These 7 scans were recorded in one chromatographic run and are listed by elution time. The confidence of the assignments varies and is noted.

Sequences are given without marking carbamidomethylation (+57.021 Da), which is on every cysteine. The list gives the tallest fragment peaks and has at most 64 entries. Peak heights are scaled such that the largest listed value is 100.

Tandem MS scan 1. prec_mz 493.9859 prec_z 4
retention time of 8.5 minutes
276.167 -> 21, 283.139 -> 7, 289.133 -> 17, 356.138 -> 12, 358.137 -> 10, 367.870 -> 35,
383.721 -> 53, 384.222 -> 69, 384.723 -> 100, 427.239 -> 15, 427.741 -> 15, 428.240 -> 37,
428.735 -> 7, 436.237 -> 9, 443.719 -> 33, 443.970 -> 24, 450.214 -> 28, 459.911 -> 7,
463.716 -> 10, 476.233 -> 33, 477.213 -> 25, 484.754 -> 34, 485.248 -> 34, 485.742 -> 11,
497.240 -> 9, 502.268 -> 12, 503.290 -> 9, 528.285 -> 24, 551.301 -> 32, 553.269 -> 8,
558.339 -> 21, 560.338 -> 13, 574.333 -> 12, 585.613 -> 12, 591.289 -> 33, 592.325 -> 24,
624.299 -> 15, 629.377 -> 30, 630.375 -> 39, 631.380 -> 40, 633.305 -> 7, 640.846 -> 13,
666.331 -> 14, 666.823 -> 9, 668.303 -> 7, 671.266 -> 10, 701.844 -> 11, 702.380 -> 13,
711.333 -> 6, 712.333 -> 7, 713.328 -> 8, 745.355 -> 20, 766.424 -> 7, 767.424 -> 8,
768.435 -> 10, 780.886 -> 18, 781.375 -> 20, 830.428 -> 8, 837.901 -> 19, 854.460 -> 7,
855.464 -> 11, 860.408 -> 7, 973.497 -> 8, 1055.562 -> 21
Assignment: SNPNASADDVK[+14.0157]SHAESTTK, probability 0.70 or SNPNASAD[+14.0157]DVKSHAESTTK, probability 0.05 or SNPNASADD[+14.0157]VKSHAESTTK, probability 0.05
Localization is not certain.
Protein match: Uncharacterized protein (MXAN_2455, Q1D9J7)
Location: 73-91
Peaks accounted for (top candidate):
276.167 -> 21 = ?, 283.139 -> 7 = ?, 289.133 -> 17 = ?, 356.138 -> 12 = ?, 358.137 -> 10 = ?, 367.870 -> 35 = y10^3,
383.721 -> 53 = ?, 384.222 -> 69 = ?, 384.723 -> 100 = ?, 427.239 -> 15 = ?, 427.741 -> 15 = ?, 428.240 -> 37 = ?,
428.735 -> 7 = ?, 436.237 -> 9 = y4, 443.719 -> 33 = y17^4, 443.970 -> 24 = y17^4 iso1, 450.214 -> 28 = ?, 459.911 -> 7 = ?,
463.716 -> 10 = ?, 476.233 -> 33 = ?, 477.213 -> 25 = ?, 484.754 -> 34 = ?, 485.248 -> 34 = ?, 485.742 -> 11 = ?,
497.240 -> 9 = y14^3, 502.268 -> 12 = ?, 503.290 -> 9 = ?, 528.285 -> 24 = ?, 551.301 -> 32 = y10^2, 553.269 -> 8 = ?,
558.339 -> 21 = ?, 560.338 -> 13 = ?, 574.333 -> 12 = ?, 585.613 -> 12 = ?, 591.289 -> 33 = y17^3, 592.325 -> 24 = ?,
624.299 -> 15 = ?, 629.377 -> 30 = ?, 630.375 -> 39 = ?, 631.380 -> 40 = ?, 633.305 -> 7 = ?, 640.846 -> 13 = ?,
666.331 -> 14 = y12^2, 666.823 -> 9 = ?, 668.303 -> 7 = ?, 671.266 -> 10 = ?, 701.844 -> 11 = y13^2, 702.380 -> 13 = ?,
711.333 -> 6 = ?, 712.333 -> 7 = ?, 713.328 -> 8 = ?, 745.355 -> 20 = y14^2, 766.424 -> 7 = ?, 767.424 -> 8 = ?,
768.435 -> 10 = ?, 780.886 -> 18 = y15^2, 781.375 -> 20 = ?, 830.428 -> 8 = ?, 837.901 -> 19 = y16^2, 854.460 -> 7 = ?,
855.464 -> 11 = ?, 860.408 -> 7 = y8, 973.497 -> 8 = ?, 1055.562 -> 21 = ?

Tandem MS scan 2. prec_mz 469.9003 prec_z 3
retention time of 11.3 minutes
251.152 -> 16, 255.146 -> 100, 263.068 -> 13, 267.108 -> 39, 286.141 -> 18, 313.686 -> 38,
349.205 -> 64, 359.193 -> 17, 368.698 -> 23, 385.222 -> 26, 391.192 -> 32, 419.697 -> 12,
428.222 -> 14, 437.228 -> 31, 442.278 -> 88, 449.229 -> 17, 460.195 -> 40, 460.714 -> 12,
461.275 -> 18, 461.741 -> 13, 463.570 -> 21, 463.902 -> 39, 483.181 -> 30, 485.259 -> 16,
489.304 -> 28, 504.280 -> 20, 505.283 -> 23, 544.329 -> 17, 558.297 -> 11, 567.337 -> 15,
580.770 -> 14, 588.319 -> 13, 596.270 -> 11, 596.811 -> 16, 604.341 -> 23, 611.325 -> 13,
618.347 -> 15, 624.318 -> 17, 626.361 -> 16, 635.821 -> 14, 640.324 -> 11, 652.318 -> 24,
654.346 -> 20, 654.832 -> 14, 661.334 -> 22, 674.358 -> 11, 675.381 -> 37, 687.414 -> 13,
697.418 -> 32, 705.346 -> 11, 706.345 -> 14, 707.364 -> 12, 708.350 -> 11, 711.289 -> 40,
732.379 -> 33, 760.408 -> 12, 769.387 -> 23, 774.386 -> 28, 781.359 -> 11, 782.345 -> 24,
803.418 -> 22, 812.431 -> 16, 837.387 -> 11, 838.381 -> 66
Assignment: HESELDAHLQTK, probability 0.99
Modified residues: none
Formula: C59H94N18O22
Calculated mass: 1406.6790 Da
Bonds covered: 8 of 11
Protein match: NADH-quinone oxidoreductase subunit D (nuoD, Q1D8S7)
Location: 19-30
Peaks accounted for:
251.152 -> 16 = ?, 255.146 -> 100 = ?, 263.068 -> 13 = ?, 267.108 -> 39 = b2, 286.141 -> 18 = ?, 313.686 -> 38 = y5^2,
349.205 -> 64 = y6^2, 359.193 -> 17 = y3-17, 368.698 -> 23 = ?, 385.222 -> 26 = ?, 391.192 -> 32 = ?, 419.697 -> 12 = ?,
428.222 -> 14 = ?, 437.228 -> 31 = ?, 442.278 -> 88 = ?, 449.229 -> 17 = ?, 460.195 -> 40 = b8^2, 460.714 -> 12 = ?,
461.275 -> 18 = ?, 461.741 -> 13 = ?, 463.570 -> 21 = ?, 463.902 -> 39 = precursor-18^3, 483.181 -> 30 = b4, 485.259 -> 16 = ?,
489.304 -> 28 = y4, 504.280 -> 20 = ?, 505.283 -> 23 = ?, 544.329 -> 17 = ?, 558.297 -> 11 = ?, 567.337 -> 15 = ?,
580.770 -> 14 = b10^2, 588.319 -> 13 = ?, 596.270 -> 11 = b5, 596.811 -> 16 = ?, 604.341 -> 23 = ?, 611.325 -> 13 = ?,
618.347 -> 15 = ?, 624.318 -> 17 = ?, 626.361 -> 16 = y5, 635.821 -> 14 = y11^2, 640.324 -> 11 = ?, 652.318 -> 24 = ?,
654.346 -> 20 = ?, 654.832 -> 14 = ?, 661.334 -> 22 = ?, 674.358 -> 11 = ?, 675.381 -> 37 = ?, 687.414 -> 13 = ?,
697.418 -> 32 = ?, 705.346 -> 11 = ?, 706.345 -> 14 = ?, 707.364 -> 12 = ?, 708.350 -> 11 = ?, 711.289 -> 40 = b6,
732.379 -> 33 = ?, 760.408 -> 12 = ?, 769.387 -> 23 = ?, 774.386 -> 28 = ?, 781.359 -> 11 = ?, 782.345 -> 24 = b7,
803.418 -> 22 = ?, 812.431 -> 16 = y7, 837.387 -> 11 = ?, 838.381 -> 66 = ?

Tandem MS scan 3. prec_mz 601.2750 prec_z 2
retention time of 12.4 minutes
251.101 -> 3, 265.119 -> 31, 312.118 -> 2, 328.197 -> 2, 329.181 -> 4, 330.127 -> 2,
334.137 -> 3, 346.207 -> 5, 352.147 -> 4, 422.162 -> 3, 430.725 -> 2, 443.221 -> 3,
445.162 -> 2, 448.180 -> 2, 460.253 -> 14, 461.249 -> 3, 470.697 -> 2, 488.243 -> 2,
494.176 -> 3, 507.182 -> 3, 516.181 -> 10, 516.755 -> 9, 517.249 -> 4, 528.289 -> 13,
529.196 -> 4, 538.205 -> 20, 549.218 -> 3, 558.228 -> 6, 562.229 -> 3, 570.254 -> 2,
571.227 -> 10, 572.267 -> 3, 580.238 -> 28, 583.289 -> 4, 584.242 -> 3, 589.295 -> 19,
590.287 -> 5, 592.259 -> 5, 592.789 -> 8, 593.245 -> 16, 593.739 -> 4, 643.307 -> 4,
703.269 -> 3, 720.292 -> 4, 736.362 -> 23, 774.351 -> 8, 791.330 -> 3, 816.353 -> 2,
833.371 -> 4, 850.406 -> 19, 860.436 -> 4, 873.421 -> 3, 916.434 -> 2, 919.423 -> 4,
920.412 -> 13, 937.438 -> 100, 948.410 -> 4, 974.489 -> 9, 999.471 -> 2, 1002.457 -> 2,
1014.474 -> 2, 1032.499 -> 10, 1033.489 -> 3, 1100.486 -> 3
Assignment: TYSNFENQAK, probability 0.99
Modified residues: none
Formula: C52H76N14O19
Calculated mass: 1200.5411 Da
Bonds covered: 7 of 9
Protein match: Transcription termination/antitermination protein NusG (nusG, Q1D7U8)
Location: 10-19
Peaks accounted for:
251.101 -> 3 = int. YS, 265.119 -> 31 = b2, 312.118 -> 2 = ?, 328.197 -> 2 = y3-18, 329.181 -> 4 = y3-17, 330.127 -> 2 = ?,
334.137 -> 3 = b3-18, 346.207 -> 5 = y3, 352.147 -> 4 = b3, 422.162 -> 3 = ?, 430.725 -> 2 = ?, 443.221 -> 3 = y4-17,
445.162 -> 2 = ?, 448.180 -> 2 = b4-18, 460.253 -> 14 = y4, 461.249 -> 3 = ?, 470.697 -> 2 = ?, 488.243 -> 2 = ?,
494.176 -> 3 = ?, 507.182 -> 3 = ?, 516.181 -> 10 = ?, 516.755 -> 9 = ?, 517.249 -> 4 = ?, 528.289 -> 13 = ?,
529.196 -> 4 = ?, 538.205 -> 20 = ?, 549.218 -> 3 = ?, 558.228 -> 6 = ?, 562.229 -> 3 = ?, 570.254 -> 2 = ?,
571.227 -> 10 = ?, 572.267 -> 3 = y5-17, 580.238 -> 28 = ?, 583.289 -> 4 = ?, 584.242 -> 3 = ?, 589.295 -> 19 = y5,
590.287 -> 5 = ?, 592.259 -> 5 = ?, 592.789 -> 8 = ?, 593.245 -> 16 = ?, 593.739 -> 4 = ?, 643.307 -> 4 = ?,
703.269 -> 3 = ?, 720.292 -> 4 = ?, 736.362 -> 23 = y6, 774.351 -> 8 = ?, 791.330 -> 3 = ?, 816.353 -> 2 = ?,
833.371 -> 4 = y7-17, 850.406 -> 19 = y7, 860.436 -> 4 = ?, 873.421 -> 3 = ?, 916.434 -> 2 = ?, 919.423 -> 4 = y8-18,
920.412 -> 13 = y8-17, 937.438 -> 100 = y8, 948.410 -> 4 = ?, 974.489 -> 9 = ?, 999.471 -> 2 = ?, 1002.457 -> 2 = ?,
1014.474 -> 2 = ?, 1032.499 -> 10 = ?, 1033.489 -> 3 = ?, 1100.486 -> 3 = y9

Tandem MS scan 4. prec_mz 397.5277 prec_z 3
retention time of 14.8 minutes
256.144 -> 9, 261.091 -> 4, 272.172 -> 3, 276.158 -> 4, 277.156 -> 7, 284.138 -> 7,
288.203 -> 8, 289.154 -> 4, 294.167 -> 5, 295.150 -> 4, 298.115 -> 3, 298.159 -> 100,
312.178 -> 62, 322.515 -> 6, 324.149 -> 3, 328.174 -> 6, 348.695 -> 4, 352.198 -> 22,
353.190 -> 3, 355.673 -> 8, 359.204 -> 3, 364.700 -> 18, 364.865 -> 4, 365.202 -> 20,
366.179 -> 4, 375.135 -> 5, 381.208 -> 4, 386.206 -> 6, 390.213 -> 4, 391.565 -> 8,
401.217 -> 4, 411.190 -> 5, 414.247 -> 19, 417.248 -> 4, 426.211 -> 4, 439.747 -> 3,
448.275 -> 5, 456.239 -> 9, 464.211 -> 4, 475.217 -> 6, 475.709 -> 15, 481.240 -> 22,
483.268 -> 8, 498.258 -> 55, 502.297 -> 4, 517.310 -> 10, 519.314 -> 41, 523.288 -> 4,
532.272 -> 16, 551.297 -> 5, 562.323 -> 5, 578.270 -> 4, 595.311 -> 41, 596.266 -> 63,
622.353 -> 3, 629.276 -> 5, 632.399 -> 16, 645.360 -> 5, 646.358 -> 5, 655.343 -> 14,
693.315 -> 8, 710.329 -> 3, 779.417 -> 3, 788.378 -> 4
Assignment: QIQE[-18.0106]DPWHR, probability 0.90
Modified residues: dehydration on E4
Formula: C53H75N17O15
Calculated mass: 1189.5629 Da
Bonds covered: 6 of 8
Protein match: Small ribosomal subunit protein bS1 (rpsA, Q1D5U8)
Location: 277-285
Peaks accounted for:
256.144 -> 9 = int. PW-28, 261.091 -> 4 = ?, 272.172 -> 3 = ?, 276.158 -> 4 = ?, 277.156 -> 7 = ?, 284.138 -> 7 = int. PW,
288.203 -> 8 = ?, 289.154 -> 4 = ?, 294.167 -> 5 = y2-18, 295.150 -> 4 = y2-17, 298.115 -> 3 = ?, 298.159 -> 100 = y4^2,
312.178 -> 62 = y2, 322.515 -> 6 = ?, 324.149 -> 3 = ?, 328.174 -> 6 = ?, 348.695 -> 4 = ?, 352.198 -> 22 = b3-18,
353.190 -> 3 = ?, 355.673 -> 8 = y5^2, 359.204 -> 3 = ?, 364.700 -> 18 = ?, 364.865 -> 4 = ?, 365.202 -> 20 = ?,
366.179 -> 4 = ?, 375.135 -> 5 = ?, 381.208 -> 4 = ?, 386.206 -> 6 = ?, 390.213 -> 4 = ?, 391.565 -> 8 = ?,
401.217 -> 4 = ?, 411.190 -> 5 = y6^2, 414.247 -> 19 = ?, 417.248 -> 4 = ?, 426.211 -> 4 = ?, 439.747 -> 3 = ?,
448.275 -> 5 = ?, 456.239 -> 9 = ?, 464.211 -> 4 = b4-17, 475.217 -> 6 = y7^2, 475.709 -> 15 = ?, 481.240 -> 22 = b4,
483.268 -> 8 = ?, 498.258 -> 55 = y3, 502.297 -> 4 = ?, 517.310 -> 10 = ?, 519.314 -> 41 = ?, 523.288 -> 4 = ?,
532.272 -> 16 = ?, 551.297 -> 5 = ?, 562.323 -> 5 = ?, 578.270 -> 4 = ?, 595.311 -> 41 = y4, 596.266 -> 63 = b5,
622.353 -> 3 = ?, 629.276 -> 5 = ?, 632.399 -> 16 = ?, 645.360 -> 5 = ?, 646.358 -> 5 = ?, 655.343 -> 14 = ?,
693.315 -> 8 = b6, 710.329 -> 3 = y5, 779.417 -> 3 = ?, 788.378 -> 4 = ?

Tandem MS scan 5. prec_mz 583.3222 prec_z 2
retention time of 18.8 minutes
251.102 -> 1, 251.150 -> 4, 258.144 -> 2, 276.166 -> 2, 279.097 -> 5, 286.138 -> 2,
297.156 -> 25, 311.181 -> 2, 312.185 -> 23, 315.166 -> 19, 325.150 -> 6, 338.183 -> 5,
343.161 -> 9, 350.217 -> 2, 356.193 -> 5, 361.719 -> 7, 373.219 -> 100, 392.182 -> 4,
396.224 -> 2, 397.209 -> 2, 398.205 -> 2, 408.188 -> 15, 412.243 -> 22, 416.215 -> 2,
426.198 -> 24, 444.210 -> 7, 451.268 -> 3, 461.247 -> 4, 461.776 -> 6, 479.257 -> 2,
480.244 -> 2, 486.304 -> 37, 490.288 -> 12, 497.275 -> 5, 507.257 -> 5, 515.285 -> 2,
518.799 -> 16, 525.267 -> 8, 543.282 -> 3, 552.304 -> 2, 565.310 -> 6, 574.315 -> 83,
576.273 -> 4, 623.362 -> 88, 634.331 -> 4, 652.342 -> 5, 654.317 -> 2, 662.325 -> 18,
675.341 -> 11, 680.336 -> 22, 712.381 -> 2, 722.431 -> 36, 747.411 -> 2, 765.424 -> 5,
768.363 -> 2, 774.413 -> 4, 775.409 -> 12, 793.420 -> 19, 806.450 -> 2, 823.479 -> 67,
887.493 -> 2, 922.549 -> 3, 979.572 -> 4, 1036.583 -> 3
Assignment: EGGVTVHIPTR, probability 0.99
Modified residues: none
Formula: C50H84N16O16
Calculated mass: 1164.6251 Da
Bonds covered: 9 of 10
Protein match: Aconitate hydratase (acnA, Q1DCK3)
Location: 752-762
Peaks accounted for:
251.102 -> 1 = ?, 251.150 -> 4 = int. HI, 258.144 -> 2 = int. GVT, 276.166 -> 2 = y2, 279.097 -> 5 = ?, 286.138 -> 2 = ?,
297.156 -> 25 = ?, 311.181 -> 2 = ?, 312.185 -> 23 = y5^2, 315.166 -> 19 = a4, 325.150 -> 6 = b4-18, 338.183 -> 5 = int. TVH,
343.161 -> 9 = b4, 350.217 -> 2 = int. VHI, 356.193 -> 5 = y3-17, 361.719 -> 7 = y6^2, 373.219 -> 100 = y3, 392.182 -> 4 = ?,
396.224 -> 2 = ?, 397.209 -> 2 = ?, 398.205 -> 2 = ?, 408.188 -> 15 = ?, 412.243 -> 22 = y7^2, 416.215 -> 2 = a5,
426.198 -> 24 = b5-18, 444.210 -> 7 = b5, 451.268 -> 3 = int. TVHI, 461.247 -> 4 = ?, 461.776 -> 6 = y8^2, 479.257 -> 2 = ?,
480.244 -> 2 = ?, 486.304 -> 37 = y4, 490.288 -> 12 = y9^2, 497.275 -> 5 = ?, 507.257 -> 5 = ?, 515.285 -> 2 = a6,
518.799 -> 16 = y10^2, 525.267 -> 8 = b6-18, 543.282 -> 3 = b6, 552.304 -> 2 = ?, 565.310 -> 6 = ?, 574.315 -> 83 = precursor-18^2,
576.273 -> 4 = ?, 623.362 -> 88 = y5, 634.331 -> 4 = ?, 652.342 -> 5 = a7, 654.317 -> 2 = ?, 662.325 -> 18 = b7-18,
675.341 -> 11 = ?, 680.336 -> 22 = b7, 712.381 -> 2 = ?, 722.431 -> 36 = y6, 747.411 -> 2 = ?, 765.424 -> 5 = a8,
768.363 -> 2 = ?, 774.413 -> 4 = ?, 775.409 -> 12 = b8-18, 793.420 -> 19 = b8, 806.450 -> 2 = y7-17, 823.479 -> 67 = y7,
887.493 -> 2 = ?, 922.549 -> 3 = y8, 979.572 -> 4 = y9, 1036.583 -> 3 = y10

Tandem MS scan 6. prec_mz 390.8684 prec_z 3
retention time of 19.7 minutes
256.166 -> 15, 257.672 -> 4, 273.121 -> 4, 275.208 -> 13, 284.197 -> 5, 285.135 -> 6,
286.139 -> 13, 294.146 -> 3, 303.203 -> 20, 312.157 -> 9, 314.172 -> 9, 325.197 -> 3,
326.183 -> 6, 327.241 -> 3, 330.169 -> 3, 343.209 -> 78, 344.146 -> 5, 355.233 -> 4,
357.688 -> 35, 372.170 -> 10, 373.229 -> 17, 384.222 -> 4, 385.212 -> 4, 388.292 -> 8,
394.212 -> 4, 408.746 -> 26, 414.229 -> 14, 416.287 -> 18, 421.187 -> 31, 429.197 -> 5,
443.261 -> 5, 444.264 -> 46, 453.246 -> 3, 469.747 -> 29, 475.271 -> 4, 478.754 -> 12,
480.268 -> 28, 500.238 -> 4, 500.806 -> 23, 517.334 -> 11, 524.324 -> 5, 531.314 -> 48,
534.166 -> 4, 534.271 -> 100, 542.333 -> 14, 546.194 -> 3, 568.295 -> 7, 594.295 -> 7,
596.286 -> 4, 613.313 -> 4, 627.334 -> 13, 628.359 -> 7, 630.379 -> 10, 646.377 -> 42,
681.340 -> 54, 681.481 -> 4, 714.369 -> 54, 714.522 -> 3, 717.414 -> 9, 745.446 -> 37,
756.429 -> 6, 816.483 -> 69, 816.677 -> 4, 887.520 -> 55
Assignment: DVEISFHPAR, probability 0.99
Modified residues: none
Formula: C52H79N15O16
Calculated mass: 1169.5829 Da
Bonds covered: 6 of 9
Protein match: Aconitate hydratase (acnA, Q1DCK3)
Location: 74-83
Peaks accounted for:
256.166 -> 15 = ?, 257.672 -> 4 = ?, 273.121 -> 4 = ?, 275.208 -> 13 = ?, 284.197 -> 5 = ?, 285.135 -> 6 = ?,
286.139 -> 13 = ?, 294.146 -> 3 = ?, 303.203 -> 20 = ?, 312.157 -> 9 = int. EIS-18, 314.172 -> 9 = y5^2, 325.197 -> 3 = y3-18,
326.183 -> 6 = y3-17, 327.241 -> 3 = ?, 330.169 -> 3 = int. EIS, 343.209 -> 78 = y3, 344.146 -> 5 = b3, 355.233 -> 4 = ?,
357.688 -> 35 = y6^2, 372.170 -> 10 = int. SFH, 373.229 -> 17 = ?, 384.222 -> 4 = ?, 385.212 -> 4 = ?, 388.292 -> 8 = ?,
394.212 -> 4 = ?, 408.746 -> 26 = ?, 414.229 -> 14 = y7^2, 416.287 -> 18 = ?, 421.187 -> 31 = ?, 429.197 -> 5 = ?,
443.261 -> 5 = ?, 444.264 -> 46 = ?, 453.246 -> 3 = ?, 469.747 -> 29 = y8-18^2, 475.271 -> 4 = ?, 478.754 -> 12 = y8^2,
480.268 -> 28 = y4, 500.238 -> 4 = ?, 500.806 -> 23 = ?, 517.334 -> 11 = ?, 524.324 -> 5 = ?, 531.314 -> 48 = ?,
534.166 -> 4 = ?, 534.271 -> 100 = ?, 542.333 -> 14 = ?, 546.194 -> 3 = ?, 568.295 -> 7 = ?, 594.295 -> 7 = ?,
596.286 -> 4 = ?, 613.313 -> 4 = ?, 627.334 -> 13 = y5, 628.359 -> 7 = ?, 630.379 -> 10 = ?, 646.377 -> 42 = ?,
681.340 -> 54 = ?, 681.481 -> 4 = ?, 714.369 -> 54 = y6, 714.522 -> 3 = ?, 717.414 -> 9 = ?, 745.446 -> 37 = ?,
756.429 -> 6 = ?, 816.483 -> 69 = ?, 816.677 -> 4 = ?, 887.520 -> 55 = ?

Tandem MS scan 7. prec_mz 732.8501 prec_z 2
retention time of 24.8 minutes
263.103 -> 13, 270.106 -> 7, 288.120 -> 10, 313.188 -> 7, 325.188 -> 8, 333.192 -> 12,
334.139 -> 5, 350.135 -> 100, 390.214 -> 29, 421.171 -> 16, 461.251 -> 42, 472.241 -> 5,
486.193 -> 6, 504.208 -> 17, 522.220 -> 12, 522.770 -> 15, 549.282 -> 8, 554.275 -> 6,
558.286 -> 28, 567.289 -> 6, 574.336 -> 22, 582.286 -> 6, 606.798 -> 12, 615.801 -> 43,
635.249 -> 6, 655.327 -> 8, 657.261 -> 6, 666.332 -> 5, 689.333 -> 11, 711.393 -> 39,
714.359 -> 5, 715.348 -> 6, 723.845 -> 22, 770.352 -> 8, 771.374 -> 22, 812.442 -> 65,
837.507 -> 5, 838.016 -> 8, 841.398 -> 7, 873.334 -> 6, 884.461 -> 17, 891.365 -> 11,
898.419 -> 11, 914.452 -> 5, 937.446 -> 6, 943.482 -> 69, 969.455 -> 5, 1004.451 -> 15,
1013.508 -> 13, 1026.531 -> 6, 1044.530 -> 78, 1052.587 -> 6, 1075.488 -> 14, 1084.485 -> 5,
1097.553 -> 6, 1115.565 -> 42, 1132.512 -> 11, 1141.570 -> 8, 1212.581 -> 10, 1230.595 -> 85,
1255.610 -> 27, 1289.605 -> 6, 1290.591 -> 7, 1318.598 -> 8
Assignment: SFDATMTHIAGWK, probability 0.99
Modified residues: none
Formula: C66H97N17O19S
Calculated mass: 1463.6867 Da
Bonds covered: 12 of 12
Protein match: 2-oxoisovalerate dehydrogenase complex, E1 component, beta subunit (MXAN_4565, Q1D3P0)
Location: 124-136
Peaks accounted for:
263.103 -> 13 = int. FD, 270.106 -> 7 = int. DAT-18, 288.120 -> 10 = int. DAT, 313.188 -> 7 = ?, 325.188 -> 8 = ?, 333.192 -> 12 = y2,
334.139 -> 5 = int. FDA, 350.135 -> 100 = b3, 390.214 -> 29 = y3, 421.171 -> 16 = b4, 461.251 -> 42 = y4, 472.241 -> 5 = y8^2,
486.193 -> 6 = ?, 504.208 -> 17 = b5-18, 522.220 -> 12 = b5, 522.770 -> 15 = y9^2, 549.282 -> 8 = y10-18^2, 554.275 -> 6 = ?,
558.286 -> 28 = y10^2, 567.289 -> 6 = ?, 574.336 -> 22 = y5, 582.286 -> 6 = ?, 606.798 -> 12 = y11-18^2, 615.801 -> 43 = y11^2,
635.249 -> 6 = b6-18, 655.327 -> 8 = ?, 657.261 -> 6 = ?, 666.332 -> 5 = ?, 689.333 -> 11 = y12^2, 711.393 -> 39 = y6,
714.359 -> 5 = ?, 715.348 -> 6 = ?, 723.845 -> 22 = precursor-18^2, 770.352 -> 8 = ?, 771.374 -> 22 = ?, 812.442 -> 65 = y7,
837.507 -> 5 = ?, 838.016 -> 8 = ?, 841.398 -> 7 = ?, 873.334 -> 6 = ?, 884.461 -> 17 = ?, 891.365 -> 11 = b8,
898.419 -> 11 = ?, 914.452 -> 5 = ?, 937.446 -> 6 = ?, 943.482 -> 69 = y8, 969.455 -> 5 = ?, 1004.451 -> 15 = b9,
1013.508 -> 13 = ?, 1026.531 -> 6 = ?, 1044.530 -> 78 = y9, 1052.587 -> 6 = ?, 1075.488 -> 14 = b10, 1084.485 -> 5 = ?,
1097.553 -> 6 = y10-18, 1115.565 -> 42 = y10, 1132.512 -> 11 = b11, 1141.570 -> 8 = ?, 1212.581 -> 10 = y11-18, 1230.595 -> 85 = y11,
1255.610 -> 27 = ?, 1289.605 -> 6 = ?, 1290.591 -> 7 = a12, 1318.598 -> 8 = b12

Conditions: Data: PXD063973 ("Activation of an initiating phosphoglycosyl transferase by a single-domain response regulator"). The biological source of the sample is Myxococcus xanthus DK 1622. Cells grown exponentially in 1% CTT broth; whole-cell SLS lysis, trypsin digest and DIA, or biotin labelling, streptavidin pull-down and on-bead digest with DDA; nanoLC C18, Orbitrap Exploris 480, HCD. Conditions of this sample: strain: DK1622 background; material: cells. Digestion was done with trypsin. Peptides were fragmented with HCD and the spectra were recorded on Orbitrap Exploris 480.